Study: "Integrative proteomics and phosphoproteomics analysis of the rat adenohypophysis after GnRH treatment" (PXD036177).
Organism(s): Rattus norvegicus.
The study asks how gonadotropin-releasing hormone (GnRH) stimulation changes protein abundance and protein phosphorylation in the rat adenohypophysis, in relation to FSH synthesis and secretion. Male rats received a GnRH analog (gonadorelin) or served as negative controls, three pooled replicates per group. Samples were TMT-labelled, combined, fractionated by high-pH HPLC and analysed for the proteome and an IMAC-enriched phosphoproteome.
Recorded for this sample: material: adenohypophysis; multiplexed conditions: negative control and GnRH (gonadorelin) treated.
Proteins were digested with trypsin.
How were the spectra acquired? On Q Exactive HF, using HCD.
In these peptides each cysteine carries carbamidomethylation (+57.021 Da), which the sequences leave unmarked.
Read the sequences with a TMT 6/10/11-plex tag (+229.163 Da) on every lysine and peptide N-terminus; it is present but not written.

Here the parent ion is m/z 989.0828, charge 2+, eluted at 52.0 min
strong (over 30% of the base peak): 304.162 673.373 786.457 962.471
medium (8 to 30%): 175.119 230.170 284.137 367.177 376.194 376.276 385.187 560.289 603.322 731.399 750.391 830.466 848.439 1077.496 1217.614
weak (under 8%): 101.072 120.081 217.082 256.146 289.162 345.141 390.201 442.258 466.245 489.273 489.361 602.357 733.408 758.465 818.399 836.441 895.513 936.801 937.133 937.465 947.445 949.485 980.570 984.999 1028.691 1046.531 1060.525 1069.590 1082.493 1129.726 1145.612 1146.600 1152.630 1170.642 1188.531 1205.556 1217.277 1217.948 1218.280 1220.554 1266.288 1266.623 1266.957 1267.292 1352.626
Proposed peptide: TMTGLDTPVLMVIK
Assignment confidence: high, 90%
Next best: nothing close
Modified residues: only the fixed ones
Calculated mass: 1976.1456 Da
Mass error: +2.8 ppm
Share of listed intensity explained: 13%
Bonds covered: 8 of 13
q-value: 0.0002
From protein: Oxidation resistance protein 1 (Oxr1, Q4V8B0)
Protein positions: 720-733
Observed mass: 1976.151 Da
Stretches of unproven order: T1-M2, T3-L5, L10-V12
Labelled peaks: 230.170 [cleaved tag] | 848.439 [b_6] | 376.276 [y_1] | 1145.612 [b_9] | 758.465 [y_12++] | 489.361 [y_2] | 733.408 [b_5] | 949.485 [b_7] | 1046.531 [b_8] | 1028.691 [y_7] | 1129.726 [y_8] | 980.570 [precursor-NH3++]
Likely also present: ASGDLLPWTVSEQFQDPDFGGLSGGR (3+), giving 175.119 [y_1] | 289.162 [y_3] | 376.194 [y_4] | 560.289 [b_4] | 603.322 [y_7] | 673.373 [b_5] | 750.391 [y_8] | 786.457 [b_6] | 962.471 [y_10] | 1069.590 [b_8] | 1077.496 [y_11] | 1170.642 [b_9] | 1205.556 [y_12] | 1352.626 [y_13]